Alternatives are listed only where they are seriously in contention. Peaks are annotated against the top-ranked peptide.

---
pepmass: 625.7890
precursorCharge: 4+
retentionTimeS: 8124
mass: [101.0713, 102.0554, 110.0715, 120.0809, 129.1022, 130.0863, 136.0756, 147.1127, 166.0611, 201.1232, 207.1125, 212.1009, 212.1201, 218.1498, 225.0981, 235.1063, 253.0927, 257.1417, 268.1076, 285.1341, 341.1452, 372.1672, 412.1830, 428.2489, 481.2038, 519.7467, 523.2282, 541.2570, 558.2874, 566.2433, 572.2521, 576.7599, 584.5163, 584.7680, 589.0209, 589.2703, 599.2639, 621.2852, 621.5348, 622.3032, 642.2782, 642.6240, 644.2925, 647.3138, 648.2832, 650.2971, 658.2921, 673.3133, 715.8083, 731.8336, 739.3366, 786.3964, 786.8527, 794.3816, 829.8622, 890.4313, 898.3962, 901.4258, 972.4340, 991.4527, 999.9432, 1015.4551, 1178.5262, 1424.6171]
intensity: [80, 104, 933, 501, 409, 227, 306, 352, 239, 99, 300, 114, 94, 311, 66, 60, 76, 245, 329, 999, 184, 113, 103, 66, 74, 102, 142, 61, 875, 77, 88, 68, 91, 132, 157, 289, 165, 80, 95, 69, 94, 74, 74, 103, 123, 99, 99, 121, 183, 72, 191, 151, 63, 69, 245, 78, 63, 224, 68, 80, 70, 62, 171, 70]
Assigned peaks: 147.1127 y1, 218.1498 y2, 558.2874 y5, 673.3133 y6, 786.3964 y7, 901.4258 y8, 519.7467 y9²⁺, 991.4527 y17²⁺, 739.3366 y19³⁺, 589.0209 y20⁴⁺, 285.1341 b2, 372.1672 b3, 576.7599 b10²⁺, 650.2971 b11²⁺, 731.8336 b12²⁺, 572.2521 b14³⁺, 648.2832 b16³⁺, 129.1022 y1-H2O, 130.0863 y1-NH3, 201.1232 y2-NH3, 541.2570 y5-NH3, 257.1417 a2, 621.2852 precursor-H2O⁴⁺, 621.5348 precursor-NH3⁴⁺, 207.1125 int. SF-CO, 212.1009 int. PN, 225.0981 int. HS, 235.1063 int. SF, 253.0927 int. HD, 341.1452 int. PNE, 412.1830 int. PNEA, 481.2038 int. HDLD, 102.0554 E immonium, 110.0715 H immonium, 120.0809 F immonium, 136.0756 Y immonium, 589.2703 y20⁴⁺ iso1
Possible sequences:
1. FHSFGYAARDFYHDLDPNEAK [0.99]
Error: +1.0 ppm; Explained intensity: 73%; Backbone bonds with an ion: 13 of 20; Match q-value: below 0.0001; Protein's organism: Homo sapiens; Stretches of unproven order: G5-D10, P17-E19

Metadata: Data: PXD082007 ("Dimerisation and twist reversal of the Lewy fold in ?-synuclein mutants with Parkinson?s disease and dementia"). Organism(s): Homo sapiens. The sample: material: brain; extract: sarkosyl-insoluble fraction; clinical group: Parkinson's disease; method: label-free LC-MS/MS, Q Exactive Plus. Proteins were digested with trypsin. Spectra were acquired by HCD fragmentation.